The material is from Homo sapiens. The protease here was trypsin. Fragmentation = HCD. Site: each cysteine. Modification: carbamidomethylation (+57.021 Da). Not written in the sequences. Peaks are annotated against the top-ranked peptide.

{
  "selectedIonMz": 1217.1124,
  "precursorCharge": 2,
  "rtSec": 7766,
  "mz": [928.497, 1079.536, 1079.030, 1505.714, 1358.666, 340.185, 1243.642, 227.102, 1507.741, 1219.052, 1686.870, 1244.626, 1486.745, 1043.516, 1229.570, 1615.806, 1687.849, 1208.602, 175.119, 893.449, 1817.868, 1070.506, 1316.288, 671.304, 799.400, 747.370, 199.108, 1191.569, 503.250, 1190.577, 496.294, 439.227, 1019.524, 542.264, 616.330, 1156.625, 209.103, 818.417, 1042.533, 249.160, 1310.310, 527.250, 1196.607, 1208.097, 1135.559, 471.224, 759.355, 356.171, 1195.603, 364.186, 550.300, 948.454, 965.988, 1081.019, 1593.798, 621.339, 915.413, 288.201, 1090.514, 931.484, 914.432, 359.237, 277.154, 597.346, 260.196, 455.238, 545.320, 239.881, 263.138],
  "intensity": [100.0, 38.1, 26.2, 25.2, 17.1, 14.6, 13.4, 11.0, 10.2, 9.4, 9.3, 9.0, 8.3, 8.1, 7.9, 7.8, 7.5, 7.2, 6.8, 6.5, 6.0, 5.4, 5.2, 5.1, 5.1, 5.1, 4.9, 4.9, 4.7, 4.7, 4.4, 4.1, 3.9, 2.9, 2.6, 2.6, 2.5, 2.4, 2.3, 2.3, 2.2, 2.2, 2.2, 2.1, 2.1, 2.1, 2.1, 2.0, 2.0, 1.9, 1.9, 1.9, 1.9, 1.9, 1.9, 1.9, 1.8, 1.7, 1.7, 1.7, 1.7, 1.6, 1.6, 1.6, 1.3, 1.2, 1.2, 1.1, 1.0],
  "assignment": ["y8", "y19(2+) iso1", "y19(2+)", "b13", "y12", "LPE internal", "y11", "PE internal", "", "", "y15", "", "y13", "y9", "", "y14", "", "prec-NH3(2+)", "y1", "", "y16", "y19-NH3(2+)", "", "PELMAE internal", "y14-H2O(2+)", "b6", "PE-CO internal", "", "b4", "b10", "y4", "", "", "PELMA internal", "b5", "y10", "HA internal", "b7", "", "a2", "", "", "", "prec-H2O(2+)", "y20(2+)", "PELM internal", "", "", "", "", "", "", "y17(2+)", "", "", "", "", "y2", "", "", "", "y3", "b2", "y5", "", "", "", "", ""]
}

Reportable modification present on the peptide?
No modifications to list.

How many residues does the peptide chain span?
Residues: 21.

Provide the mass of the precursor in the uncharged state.
M = (m/z − 1.00728) × 2 = 2432.210 Da.

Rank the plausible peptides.
YLPELMAEKDSLDPSFTHALR
Confidence in the match: secure

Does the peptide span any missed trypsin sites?
Yes: after K9 (1 in all).

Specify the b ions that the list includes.
b2, b4, b5, b6, b7, b10 and b13.

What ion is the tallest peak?
At m/z 928.497 the ion is y8, which denotes the last 8 residues (PSFTHALR), charge 1+.